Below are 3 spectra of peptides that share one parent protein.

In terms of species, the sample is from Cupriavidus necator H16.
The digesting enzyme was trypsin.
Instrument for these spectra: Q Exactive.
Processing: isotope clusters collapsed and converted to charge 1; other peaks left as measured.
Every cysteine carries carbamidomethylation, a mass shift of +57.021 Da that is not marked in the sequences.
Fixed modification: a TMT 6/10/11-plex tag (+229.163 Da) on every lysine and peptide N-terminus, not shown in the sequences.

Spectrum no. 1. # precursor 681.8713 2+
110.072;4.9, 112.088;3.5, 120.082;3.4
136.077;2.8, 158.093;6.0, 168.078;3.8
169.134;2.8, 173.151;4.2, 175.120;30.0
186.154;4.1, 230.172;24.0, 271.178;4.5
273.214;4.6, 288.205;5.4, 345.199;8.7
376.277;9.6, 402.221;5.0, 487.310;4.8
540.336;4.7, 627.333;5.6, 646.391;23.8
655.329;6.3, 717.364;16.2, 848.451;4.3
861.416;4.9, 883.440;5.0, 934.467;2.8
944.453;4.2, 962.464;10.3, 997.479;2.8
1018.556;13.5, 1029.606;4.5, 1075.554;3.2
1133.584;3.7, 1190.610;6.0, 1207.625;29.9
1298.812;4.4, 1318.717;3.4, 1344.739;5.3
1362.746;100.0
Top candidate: DGISDSGTLLR
Match confidence: highly likely
Ions assigned: 175.12 = y1 +R, 288.21 = y2 +L, 646.39 = y6, 848.45 = y8 +SD, 1018.56 = y10 +GI, 345.20 = b1 +D, 402.22 = b2 +G, 717.36 = b5 +ISD, 861.42 = b7 +SG, 962.46 = b8 +T, 1075.55 = b9 +L, 158.09 = y1-NH3, 271.18 = y2-NH3, 944.45 = b8-H2O, 487.31 = a3, 934.47 = a8, 1362.75 = precursor, 112.09 = immonium R-NH3, 230.17 = cleaved tag

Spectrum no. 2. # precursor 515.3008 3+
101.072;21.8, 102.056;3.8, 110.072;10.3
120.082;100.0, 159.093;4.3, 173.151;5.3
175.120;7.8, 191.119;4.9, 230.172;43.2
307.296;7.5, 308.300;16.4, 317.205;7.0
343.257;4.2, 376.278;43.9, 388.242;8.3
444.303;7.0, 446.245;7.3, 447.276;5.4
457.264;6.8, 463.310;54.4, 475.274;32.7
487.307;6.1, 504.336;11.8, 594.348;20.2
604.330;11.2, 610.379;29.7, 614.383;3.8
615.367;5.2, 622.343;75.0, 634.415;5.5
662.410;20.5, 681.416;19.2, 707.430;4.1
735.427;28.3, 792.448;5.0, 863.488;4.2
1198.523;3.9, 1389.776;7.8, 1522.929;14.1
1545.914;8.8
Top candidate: SASFLQAFSK
Match confidence: almost certain
Ions assigned: 376.28 = y1 +K, 463.31 = y2 +S, 610.38 = y3 +F, 681.42 = y4 +A, 317.21 = b1 +S, 388.24 = b2 +A, 475.27 = b3 +S, 622.34 = b4 +F, 735.43 = b5 +L, 863.49 = b6 +Q, 792.45 = y5-NH3, 457.26 = b3-H2O, 604.33 = b4-H2O, 447.28 = a3, 594.35 = a4, 707.43 = a5, 101.07 = immonium Q, 120.08 = immonium F, 230.17 = cleaved tag

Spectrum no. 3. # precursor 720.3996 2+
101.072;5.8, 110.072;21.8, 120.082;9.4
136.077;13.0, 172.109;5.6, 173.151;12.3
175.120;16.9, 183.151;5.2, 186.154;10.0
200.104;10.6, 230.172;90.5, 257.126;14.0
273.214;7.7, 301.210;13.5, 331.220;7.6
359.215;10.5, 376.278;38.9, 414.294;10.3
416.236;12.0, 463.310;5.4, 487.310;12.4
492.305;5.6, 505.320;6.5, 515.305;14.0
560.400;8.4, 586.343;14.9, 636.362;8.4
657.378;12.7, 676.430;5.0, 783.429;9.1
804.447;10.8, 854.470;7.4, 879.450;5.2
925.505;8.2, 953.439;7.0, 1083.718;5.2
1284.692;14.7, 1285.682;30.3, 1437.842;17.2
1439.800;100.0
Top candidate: EGVAAFMEK
Match confidence: almost certain
Ions assigned: 376.28 = y1 +K, 505.32 = y2 +E, 636.36 = y3 +M, 783.43 = y4 +F, 854.47 = y5 +A, 925.51 = y6 +A, 359.22 = b1 +E, 416.24 = b2 +G, 515.31 = b3 +V, 586.34 = b4 +A, 657.38 = b5 +A, 804.45 = b6 +F, 331.22 = a1, 487.31 = a3, 1439.80 = precursor, 120.08 = immonium F, 230.17 = cleaved tag

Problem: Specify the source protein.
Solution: 2-(1,2-epoxy-1,2-dihydrophenyl)acetyl-CoA isomerase (H16_A3593, Q0K5S0).

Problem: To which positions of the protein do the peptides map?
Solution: DGISDSGTLLR (72-82), SASFLQAFSK (126-135), EGVAAFMEK (243-251).

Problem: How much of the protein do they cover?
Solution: They cover 12% of the protein, 30 of its 259 residues.